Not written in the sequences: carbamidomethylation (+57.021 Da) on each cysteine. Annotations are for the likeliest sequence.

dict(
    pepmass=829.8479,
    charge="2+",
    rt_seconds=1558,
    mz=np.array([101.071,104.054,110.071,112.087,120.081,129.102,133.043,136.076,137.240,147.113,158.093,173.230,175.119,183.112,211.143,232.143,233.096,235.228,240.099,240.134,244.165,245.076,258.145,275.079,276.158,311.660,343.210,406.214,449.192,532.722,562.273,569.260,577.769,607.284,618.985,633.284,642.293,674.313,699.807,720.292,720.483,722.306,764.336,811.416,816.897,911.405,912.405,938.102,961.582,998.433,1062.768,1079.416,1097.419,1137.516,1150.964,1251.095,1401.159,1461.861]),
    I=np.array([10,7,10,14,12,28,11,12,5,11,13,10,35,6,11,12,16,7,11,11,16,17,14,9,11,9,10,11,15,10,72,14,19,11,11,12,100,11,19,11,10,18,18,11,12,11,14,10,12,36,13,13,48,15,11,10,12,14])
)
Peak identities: 175.119 -> y1 +R; 232.143 -> y2 +G; 449.192 -> y4 +CG; 562.273 -> y5 +I; 764.336 -> y7 +SD; 911.405 -> y8 +F; 998.433 -> y9 +S; 577.769 -> y10^2 +R; 642.293 -> y11^2 +E; 699.807 -> y12^2 +D; 1097.419 -> b9; 158.093 -> y1-17; 1137.516 -> y10-17; 569.260 -> y10-17^2; 633.284 -> y11-18^2; 1079.416 -> b9-18; 233.096 -> a2; 245.076 -> int(ED); 275.079 -> int(CGG); 104.054 -> imm(M); 112.087 -> imm(R-17); 120.081 -> imm(F); 133.043 -> imm(C(cam))
Leading candidate: MEDERSFSDICGGR [0.99]
Modified residues: only the fixed ones | Elemental formula: C65H103N21O26S2 | Calculated monoisotopic mass: 1657.6825 Da | Precursor mass error: -0.7 ppm | Observed mass: 1657.681 Da

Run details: The sample: run type: standard. Peptides were fragmented with HCD. The sample consists of synthetic peptides.